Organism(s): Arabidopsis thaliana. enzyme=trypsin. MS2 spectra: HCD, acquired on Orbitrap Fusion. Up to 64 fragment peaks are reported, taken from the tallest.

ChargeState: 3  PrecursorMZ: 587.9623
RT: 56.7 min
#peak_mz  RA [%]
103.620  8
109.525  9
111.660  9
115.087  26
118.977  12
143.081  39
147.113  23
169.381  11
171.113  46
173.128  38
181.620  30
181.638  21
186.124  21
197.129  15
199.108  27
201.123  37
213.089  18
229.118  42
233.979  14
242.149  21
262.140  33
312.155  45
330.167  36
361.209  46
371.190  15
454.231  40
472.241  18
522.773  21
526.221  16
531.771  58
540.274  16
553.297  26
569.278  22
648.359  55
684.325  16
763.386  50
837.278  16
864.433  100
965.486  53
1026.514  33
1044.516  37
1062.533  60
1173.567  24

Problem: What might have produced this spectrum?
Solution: AAVETVEPTTDSSIVDK [0.99]

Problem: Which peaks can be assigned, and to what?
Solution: {"147.113": "y1", "262.140": "y2", "361.209": "y3", "648.359": "y6", "763.386": "y7", "864.433": "y8", "965.486": "y9", "1062.533": "y10", "531.771": "y10(2+)", "143.081": "b2", "242.149": "b3", "371.190": "b4", "472.241": "b5", "1044.516": "y10-H2O", "1173.567": "y11-H2O", "454.231": "b5-H2O", "553.297": "b6-H2O", "115.087": "a2", "171.113": "AV internal", "173.128": "TV-CO internal", "199.108": "PT internal", "201.123": "TV internal", "229.118": "VE internal", "312.155": "VET-H2O internal", "330.167": "VET internal"}